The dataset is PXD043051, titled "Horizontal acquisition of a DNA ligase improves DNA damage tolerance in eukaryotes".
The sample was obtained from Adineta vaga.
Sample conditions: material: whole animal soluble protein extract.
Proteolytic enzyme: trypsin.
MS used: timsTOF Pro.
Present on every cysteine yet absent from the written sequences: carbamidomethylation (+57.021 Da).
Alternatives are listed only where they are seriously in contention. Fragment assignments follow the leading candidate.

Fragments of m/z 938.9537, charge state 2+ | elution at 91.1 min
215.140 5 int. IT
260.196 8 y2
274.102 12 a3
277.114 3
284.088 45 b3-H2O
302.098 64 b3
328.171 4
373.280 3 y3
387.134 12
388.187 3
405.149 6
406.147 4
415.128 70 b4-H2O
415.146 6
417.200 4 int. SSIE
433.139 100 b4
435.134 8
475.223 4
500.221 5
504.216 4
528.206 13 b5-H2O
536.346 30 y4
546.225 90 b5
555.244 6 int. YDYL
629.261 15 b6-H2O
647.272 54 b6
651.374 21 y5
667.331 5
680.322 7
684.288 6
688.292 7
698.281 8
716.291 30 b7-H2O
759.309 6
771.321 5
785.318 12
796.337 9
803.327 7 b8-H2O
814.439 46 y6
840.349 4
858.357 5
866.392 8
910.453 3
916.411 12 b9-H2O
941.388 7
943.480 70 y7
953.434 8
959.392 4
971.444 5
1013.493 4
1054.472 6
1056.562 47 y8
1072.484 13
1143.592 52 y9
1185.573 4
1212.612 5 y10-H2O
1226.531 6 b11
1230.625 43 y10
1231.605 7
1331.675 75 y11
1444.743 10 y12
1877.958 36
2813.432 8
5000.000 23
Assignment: [+42.0106]-GDSMITSSIEYDYLIK, high
PTMs: acetylation on the N-terminus
Calculated monoisotopic mass: 1875.8812 Da
Precursor error: +6.2 ppm
Explained intensity: 78%
Cleavages seen: 12 of 15
Order not shown by the fragments: G1-S3, I15-K16